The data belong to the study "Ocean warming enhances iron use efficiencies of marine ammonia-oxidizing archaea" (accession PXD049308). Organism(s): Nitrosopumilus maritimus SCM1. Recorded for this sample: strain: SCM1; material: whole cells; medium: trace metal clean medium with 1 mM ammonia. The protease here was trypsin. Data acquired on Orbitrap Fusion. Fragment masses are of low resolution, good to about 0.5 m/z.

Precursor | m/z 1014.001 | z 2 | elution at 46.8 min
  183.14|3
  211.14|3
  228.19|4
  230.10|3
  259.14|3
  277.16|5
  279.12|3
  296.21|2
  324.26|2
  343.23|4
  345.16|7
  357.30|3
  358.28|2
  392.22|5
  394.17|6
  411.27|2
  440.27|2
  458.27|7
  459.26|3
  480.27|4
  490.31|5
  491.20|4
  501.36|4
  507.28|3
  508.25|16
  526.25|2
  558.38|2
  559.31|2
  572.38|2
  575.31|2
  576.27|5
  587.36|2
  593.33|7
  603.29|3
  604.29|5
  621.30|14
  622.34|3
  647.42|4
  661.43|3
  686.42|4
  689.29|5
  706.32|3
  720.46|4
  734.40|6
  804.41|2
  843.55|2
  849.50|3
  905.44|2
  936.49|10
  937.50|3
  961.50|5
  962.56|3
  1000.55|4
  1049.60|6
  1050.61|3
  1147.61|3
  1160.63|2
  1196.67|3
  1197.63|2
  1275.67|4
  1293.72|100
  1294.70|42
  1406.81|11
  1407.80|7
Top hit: INDDYLPFLSETETLEK [firm]
Chemical formula: C91H139N19O33 | Monoisotopic mass: 2025.9783 Da | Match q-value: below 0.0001 | Protein match: PUA domain containing protein (Nmar_0695, A9A4A2) | Protein's organism: Nitrosopumilus maritimus | Order not fixed by the main ion series: I1-N2, T12-E13, T14-K17
Peak labels:
490.31 y4
720.46 y6
849.50 y7
936.49 y8
1049.60 y9
1196.67 y10
1293.72 y11
647.42 y11^2+
1406.81 y12
228.19 b2
343.23 b3
458.27 b4
621.30 b5
734.40 b6
259.14 y2-NH3
1275.67 y11-H2O
211.14 b2-NH3
440.27 b4-H2O
603.29 b5-H2O
604.29 b5-NH3
961.50 b8-NH3
1160.63 b10-H2O
593.33 a5
706.32 a6
459.26 b4 iso1
622.34 b5 iso1
937.50 y8 iso1
962.56 b8-NH3 iso1
1050.61 y9 iso1
1197.63 y10 iso1
1294.70 y11 iso1
1407.80 y12 iso1